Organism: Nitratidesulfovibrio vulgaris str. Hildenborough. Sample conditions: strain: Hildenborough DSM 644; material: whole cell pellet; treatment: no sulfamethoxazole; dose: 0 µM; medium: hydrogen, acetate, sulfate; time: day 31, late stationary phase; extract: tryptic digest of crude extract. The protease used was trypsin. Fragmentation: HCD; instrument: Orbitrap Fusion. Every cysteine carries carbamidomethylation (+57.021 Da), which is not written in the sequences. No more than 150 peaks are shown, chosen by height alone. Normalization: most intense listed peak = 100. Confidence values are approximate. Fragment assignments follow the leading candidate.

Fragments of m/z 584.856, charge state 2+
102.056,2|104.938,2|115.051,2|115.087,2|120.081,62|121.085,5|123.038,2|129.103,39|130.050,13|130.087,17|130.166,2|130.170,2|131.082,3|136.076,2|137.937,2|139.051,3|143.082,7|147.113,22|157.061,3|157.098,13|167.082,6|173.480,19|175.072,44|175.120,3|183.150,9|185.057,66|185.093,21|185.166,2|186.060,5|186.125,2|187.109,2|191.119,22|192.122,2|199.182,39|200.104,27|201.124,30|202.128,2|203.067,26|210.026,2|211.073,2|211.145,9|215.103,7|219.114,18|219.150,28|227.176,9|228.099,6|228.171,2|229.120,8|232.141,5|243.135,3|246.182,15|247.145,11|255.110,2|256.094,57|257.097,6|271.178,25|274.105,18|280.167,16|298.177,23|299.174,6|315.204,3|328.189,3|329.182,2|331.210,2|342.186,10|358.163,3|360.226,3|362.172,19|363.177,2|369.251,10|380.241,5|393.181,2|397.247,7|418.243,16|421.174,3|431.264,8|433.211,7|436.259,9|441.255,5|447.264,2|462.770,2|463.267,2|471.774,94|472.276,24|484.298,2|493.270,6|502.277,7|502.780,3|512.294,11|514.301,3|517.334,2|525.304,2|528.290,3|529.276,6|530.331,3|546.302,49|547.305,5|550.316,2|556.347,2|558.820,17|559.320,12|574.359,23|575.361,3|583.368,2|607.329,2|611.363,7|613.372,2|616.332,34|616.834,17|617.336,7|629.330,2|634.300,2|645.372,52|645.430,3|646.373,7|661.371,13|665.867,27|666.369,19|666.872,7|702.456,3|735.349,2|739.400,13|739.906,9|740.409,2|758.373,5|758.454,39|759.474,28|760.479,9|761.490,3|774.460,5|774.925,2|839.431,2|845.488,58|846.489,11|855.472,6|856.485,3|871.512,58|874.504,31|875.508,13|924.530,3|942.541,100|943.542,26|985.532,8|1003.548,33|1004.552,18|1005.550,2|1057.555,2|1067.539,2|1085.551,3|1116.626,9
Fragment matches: y1 +R 175.120, y2 +G 232.141, y3 +V 331.210, y4 +S 418.243, y5 +Q 546.302, y6 +V 645.372, y7 +L 758.454, y8 +S 845.488, y9 +P 942.541, y9²⁺ 471.774, b2 +LL 227.176, y5-H2O 528.290, y5-NH3 529.276, y9-H2O 924.530, y9-H2O²⁺ 462.770, a2 199.182, int(LPS-H2O) 280.167, int(LPS) 298.177, int(PSLV) 397.247, int(PSLVQ) 525.304, y9-H2O²⁺ M+1 463.267, y9²⁺ M+1 472.276, y5 M+1 547.305, y6 M+1 646.373, y8 M+1 846.489, y9 M+1 943.542
Best candidate: LLPSLVQSVGR
Confidence: 0.99
Monoisotopic mass: 1167.6976 Da
Bonds covered: 9 of 10
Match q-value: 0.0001
Likely co-fragmented peptide: DSAFVDIEDGKGGTIVK, 3+, precursor 584.30. Ions: y1 147.113, b2 203.067, y2 246.182, b3 274.105, b4 421.174, y5 517.334, y6 574.359, y7 702.456, y8 759.474, y9 874.504, y10 1003.548, y11 1116.626